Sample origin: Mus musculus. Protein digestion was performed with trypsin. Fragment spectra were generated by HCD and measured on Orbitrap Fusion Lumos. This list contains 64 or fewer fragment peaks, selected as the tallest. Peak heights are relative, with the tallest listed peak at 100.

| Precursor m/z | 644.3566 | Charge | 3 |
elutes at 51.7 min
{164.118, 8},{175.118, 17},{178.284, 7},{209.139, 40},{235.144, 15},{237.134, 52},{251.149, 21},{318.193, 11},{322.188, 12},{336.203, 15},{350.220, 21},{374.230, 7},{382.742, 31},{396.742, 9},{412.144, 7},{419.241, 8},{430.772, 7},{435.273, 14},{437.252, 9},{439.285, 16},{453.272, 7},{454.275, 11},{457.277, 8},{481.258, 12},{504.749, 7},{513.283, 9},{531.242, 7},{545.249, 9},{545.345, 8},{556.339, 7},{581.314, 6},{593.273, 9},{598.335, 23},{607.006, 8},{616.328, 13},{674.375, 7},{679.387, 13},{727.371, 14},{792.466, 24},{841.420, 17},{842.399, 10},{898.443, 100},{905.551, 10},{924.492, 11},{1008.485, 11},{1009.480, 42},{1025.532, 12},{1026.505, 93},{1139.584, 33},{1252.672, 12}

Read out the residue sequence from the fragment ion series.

The 3+ precursor at m/z 644.3566 corresponds to a neutral mass of 1930.048 Da.

Reading from the C-terminal end, the y series starts at water plus a proton (19.018):
y1 175.118: +156.100 = R
y2 322.188: +147.070 = F
y3 435.273: +113.085 = L/I
y4 598.335: +163.062 = Y
y5 727.371: +129.036 = E
y6 841.420: +114.049 = N
y7 898.443: +57.023 = G
y8 1026.505: +128.062 = Q
y9 1139.584: +113.079 = L/I
y10 1252.672: +113.088 = L/I
Remaining mass between the last y ion and MH+: 678.38 = a gap of unknown composition

b ladder as read from the N-terminus, with a proton (1.007) as the base:
b2 237.134: +236.127 = possibly H + V (order not shown)
b3 336.203: +99.069 = V
b4 437.252: +101.049 = T
b ion 679.387: +242.135 = possibly E + L/I, or K + N (order not shown)
b ion 792.466: +113.079 = L/I
b ion 905.551: +113.085 = L/I

Reading, N- to C-terminus: <gap 236.127>VT<gap 242.135>LLQGNEYLFR (unresolved stretches are given as masses). Leu and Ile weigh the same, so both are written L.

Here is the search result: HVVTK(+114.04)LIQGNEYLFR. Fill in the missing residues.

HV weighs 236.127, for the gap of 236.127.
K(+114.04) weighs 242.138, for the gap of 242.135.
Peptide mass: 1930.042 Da (calculated).

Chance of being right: 0.99
Fragment matches: 898.443 (y(7)); 1026.505 (y(8)); 237.134 (b(2)); 1009.480 (y(8)-NH3); 209.139 (a(2)); 1139.584 (y(9)); 792.466 (b(6)); 598.335 (y(4)); 175.118 (y(1)); 841.420 (y(6)); 336.203 (b(3)); 435.273 (y(3)); 727.371 (y(5)); 679.387 (b(5)); 322.188 (y(2)); 1252.672 (y(10)); 1008.485 (y(8)-H2O); 318.193 (b(3)-H2O); 905.551 (b(7)); 396.742 (b(6)^2); 437.252 (b(4)); 419.241 (b(4)-H2O); 457.277 (internal-TK(+114.04)L); 504.749 (y(8)-H2O^2); 581.314 (y(4)-NH3)